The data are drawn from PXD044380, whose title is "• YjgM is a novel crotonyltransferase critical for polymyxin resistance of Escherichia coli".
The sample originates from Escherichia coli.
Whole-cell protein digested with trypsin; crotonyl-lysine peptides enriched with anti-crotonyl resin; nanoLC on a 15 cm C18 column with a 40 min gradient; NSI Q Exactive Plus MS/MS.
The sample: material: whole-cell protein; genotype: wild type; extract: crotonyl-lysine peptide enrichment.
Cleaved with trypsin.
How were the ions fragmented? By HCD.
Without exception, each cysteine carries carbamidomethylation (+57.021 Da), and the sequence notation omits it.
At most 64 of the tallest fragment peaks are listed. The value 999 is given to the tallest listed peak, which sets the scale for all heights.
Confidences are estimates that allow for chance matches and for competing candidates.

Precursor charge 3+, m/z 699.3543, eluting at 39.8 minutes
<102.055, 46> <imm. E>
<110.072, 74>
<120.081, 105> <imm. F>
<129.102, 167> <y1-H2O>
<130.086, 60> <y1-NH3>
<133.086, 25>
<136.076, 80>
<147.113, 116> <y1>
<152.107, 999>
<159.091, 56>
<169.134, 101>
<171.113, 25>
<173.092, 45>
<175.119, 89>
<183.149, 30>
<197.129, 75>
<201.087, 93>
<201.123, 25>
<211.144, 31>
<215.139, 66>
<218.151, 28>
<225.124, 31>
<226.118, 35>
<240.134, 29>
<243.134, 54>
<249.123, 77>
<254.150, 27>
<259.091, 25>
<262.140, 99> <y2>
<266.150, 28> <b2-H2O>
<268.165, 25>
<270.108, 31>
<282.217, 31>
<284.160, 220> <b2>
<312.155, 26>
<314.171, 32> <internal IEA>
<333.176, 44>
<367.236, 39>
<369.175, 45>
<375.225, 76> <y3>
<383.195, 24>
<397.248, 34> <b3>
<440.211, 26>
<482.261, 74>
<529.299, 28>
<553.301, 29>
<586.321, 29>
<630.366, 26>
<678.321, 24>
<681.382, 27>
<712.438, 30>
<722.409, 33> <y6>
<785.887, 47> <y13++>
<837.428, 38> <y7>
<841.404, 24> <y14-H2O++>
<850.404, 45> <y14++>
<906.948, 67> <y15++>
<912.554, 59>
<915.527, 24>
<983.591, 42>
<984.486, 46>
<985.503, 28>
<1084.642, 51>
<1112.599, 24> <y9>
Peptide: SK[+68.0262]IEAEEEKFDFSILDK [very strong]
Modifications: crotonylation on K2
Theoretical neutral mass: 2095.0361 Da
Share of listed intensity explained: 30%
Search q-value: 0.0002
Order not shown by the fragments: S1-K2, A5-E8, K9-F10, F12-I14